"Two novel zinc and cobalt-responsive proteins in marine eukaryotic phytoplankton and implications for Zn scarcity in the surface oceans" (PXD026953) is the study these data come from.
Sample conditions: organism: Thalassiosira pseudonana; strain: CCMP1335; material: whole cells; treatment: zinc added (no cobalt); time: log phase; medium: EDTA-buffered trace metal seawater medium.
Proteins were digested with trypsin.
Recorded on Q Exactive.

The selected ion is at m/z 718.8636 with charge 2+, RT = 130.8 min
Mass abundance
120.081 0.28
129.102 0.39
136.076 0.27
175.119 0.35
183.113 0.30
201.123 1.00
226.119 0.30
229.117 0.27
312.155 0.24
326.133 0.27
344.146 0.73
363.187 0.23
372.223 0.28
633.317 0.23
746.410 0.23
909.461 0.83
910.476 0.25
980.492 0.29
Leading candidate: EVDLAYLAAQTDK
Conf.: very strong
Mods: none; Molecular formula: C63H101N15O23; Theoretical neutral mass: 1435.7195 Da; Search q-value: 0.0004; Protein match: Cell division cycle protein 48 (THAPSDRAFT_267952, B8BPW0)
Peak labels: a2 = 201.123, y8 = 909.461, b3 = 344.146, y1-H2O = 129.102, y9 = 980.492, immonium Y = 136.076, b2 = 229.117, b3-H2O = 326.133, y7 = 746.410, y6 = 633.317, y3 = 363.187